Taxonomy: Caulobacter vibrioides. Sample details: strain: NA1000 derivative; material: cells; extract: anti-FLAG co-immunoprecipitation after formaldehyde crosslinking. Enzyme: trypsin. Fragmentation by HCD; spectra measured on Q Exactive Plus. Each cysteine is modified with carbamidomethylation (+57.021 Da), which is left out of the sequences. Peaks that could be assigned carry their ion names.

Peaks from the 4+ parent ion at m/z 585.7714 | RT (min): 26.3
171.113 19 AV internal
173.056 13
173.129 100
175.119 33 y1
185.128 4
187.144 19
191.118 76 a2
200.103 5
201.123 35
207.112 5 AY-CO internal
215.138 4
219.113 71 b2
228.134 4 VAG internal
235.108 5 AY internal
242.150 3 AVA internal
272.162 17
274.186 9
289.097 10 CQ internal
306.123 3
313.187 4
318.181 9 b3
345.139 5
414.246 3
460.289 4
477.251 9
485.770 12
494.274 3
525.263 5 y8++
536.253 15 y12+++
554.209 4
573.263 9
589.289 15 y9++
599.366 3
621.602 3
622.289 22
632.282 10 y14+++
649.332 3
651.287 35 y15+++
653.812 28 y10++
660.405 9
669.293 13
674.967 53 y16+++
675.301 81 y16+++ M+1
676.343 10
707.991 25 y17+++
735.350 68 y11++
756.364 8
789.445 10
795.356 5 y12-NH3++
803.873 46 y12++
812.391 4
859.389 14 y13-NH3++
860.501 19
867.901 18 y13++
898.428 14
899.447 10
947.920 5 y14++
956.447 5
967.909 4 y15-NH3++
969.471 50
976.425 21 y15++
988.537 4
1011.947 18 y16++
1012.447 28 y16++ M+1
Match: FAVAGCQHYEQGYYTAYRR
Estimated probability: 99%
Runners-up: none
Formula: C105H146N30O30S
Monoisotopic mass: 2339.0542 Da
Precursor mass error: +1.0 ppm
Bonds covered: 11 of 18
Source protein: Alkaline phosphatase (CCNA_01636, A0A0H3C7W8)
Species: Caulobacter vibrioides
Precursor neutral mass: 2339.056 Da
Order not fixed by the main ion series: F1-A2, G12-R18